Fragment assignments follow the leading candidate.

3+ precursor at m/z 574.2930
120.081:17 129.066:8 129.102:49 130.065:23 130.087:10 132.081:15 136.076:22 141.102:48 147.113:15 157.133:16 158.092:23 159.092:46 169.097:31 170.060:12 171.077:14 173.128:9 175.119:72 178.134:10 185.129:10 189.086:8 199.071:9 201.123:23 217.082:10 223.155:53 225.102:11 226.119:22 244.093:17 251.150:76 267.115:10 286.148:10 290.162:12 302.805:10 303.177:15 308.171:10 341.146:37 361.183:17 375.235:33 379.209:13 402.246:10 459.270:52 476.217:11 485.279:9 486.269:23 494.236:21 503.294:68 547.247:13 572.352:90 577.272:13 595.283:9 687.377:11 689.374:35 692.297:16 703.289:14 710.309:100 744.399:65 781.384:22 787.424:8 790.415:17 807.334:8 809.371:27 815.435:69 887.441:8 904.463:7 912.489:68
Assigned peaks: 175.119: y1+ +R | 303.177: y3+ +GA | 402.246: y4+ +V | 459.270: y5+ +G | 572.352: y6+ +I | 687.377: y7+ +D | 744.399: y8+ +G | 815.435: y9+ +A | 912.489: y10+ +P | 251.150: b2+ +HL | 308.171: b3+ +G | 379.209: b4+ +A | 494.236: b5+ +D | 595.283: b6+ +T | 710.309: b7+ +D | 809.371: b8+ +V | 158.092: y1-NH3+ | 286.148: y3-NH3+ | 290.162: b3-H2O+ | 577.272: b6-H2O+ | 692.297: b7-H2O+ | 223.155: a2+ | 781.384: a8+ | 129.066: GA internal | 141.102: PA-CO internal | 169.097: PA internal | 226.119: PAG internal | 244.093: GAD internal | 341.146: PAGD internal
Candidates, best first:
1) HLGADTDVPAGDIGVGAR - near certain, 99%
Calculated monoisotopic mass: 1719.8540 Da | Taxon: Proteus mirabilis | Precursor neutral mass: 1719.857 Da | Order not fixed by the main ion series: H1-L2, G16-A17
Probably co-isolated: TDKNEDLNTWQSLR [z=3] - 217.082: b2+ | 375.235: y3+ | 503.294: y4+ | 689.374: y5+ | 703.289: b6+ | 790.415: y6+ | 904.463: y7+

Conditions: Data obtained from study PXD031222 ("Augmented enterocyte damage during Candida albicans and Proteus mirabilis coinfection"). Organisms in this study: Candida albicans and Proteus mirabilis HI4320. The sample: strain: HI4320; medium: KBM cell culture medium; treatment: none (unconditioned medium); time: 5 h. For digestion, trypsin was used. The measurements were made on Q Exactive HF.